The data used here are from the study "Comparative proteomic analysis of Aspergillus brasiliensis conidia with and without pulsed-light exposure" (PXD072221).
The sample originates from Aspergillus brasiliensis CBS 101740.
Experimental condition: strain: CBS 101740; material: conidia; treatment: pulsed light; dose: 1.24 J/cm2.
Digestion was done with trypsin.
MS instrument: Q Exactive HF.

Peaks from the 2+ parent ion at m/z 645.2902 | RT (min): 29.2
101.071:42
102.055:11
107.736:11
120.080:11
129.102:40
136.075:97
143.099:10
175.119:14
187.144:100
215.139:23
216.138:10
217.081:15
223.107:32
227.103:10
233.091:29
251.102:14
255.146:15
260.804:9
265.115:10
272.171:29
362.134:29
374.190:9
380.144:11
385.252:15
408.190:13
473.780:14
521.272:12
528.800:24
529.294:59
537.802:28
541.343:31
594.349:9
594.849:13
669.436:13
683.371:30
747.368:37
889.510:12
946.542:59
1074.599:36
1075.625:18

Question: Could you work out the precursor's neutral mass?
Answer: Computed: 1288.566 Da. Method: (m/z − 1.00728) × 2.

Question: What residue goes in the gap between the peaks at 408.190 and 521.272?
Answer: It works out to 113.082, which fits leucine or isoleucine (L/I) (residue mass 113.084).

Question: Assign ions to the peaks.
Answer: 408.190 = y3 +NM[Oxidation]K; 521.272 = y4 +I; 747.368 = y6 +PE; 374.190 = y6 2+; 251.102 = b2 +YS; 380.144 = b3 +E; 129.102 = y1-H2O; 683.371 = y6-CH4SO; 233.091 = b2-H2O; 362.134 = b3-H2O; 223.107 = a2; 102.055 = immonium E; 136.075 = immonium Y

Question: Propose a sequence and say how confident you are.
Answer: YSEYPEINM[Oxidation]K, 99%

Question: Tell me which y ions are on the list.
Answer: y3, y4 and y6.

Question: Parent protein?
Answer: Pyruvate decarboxylase (ASPBRDRAFT_116396, A0A1L9UWP5), residues 327 to 336.

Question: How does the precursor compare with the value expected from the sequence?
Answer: The calculated m/z equals 645.2896; accordingly, the error equals +1.0 ppm.

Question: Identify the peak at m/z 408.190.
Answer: The ion observed at m/z 408.190 is y3. It represents the last 3 residues (NMK), charge 1+.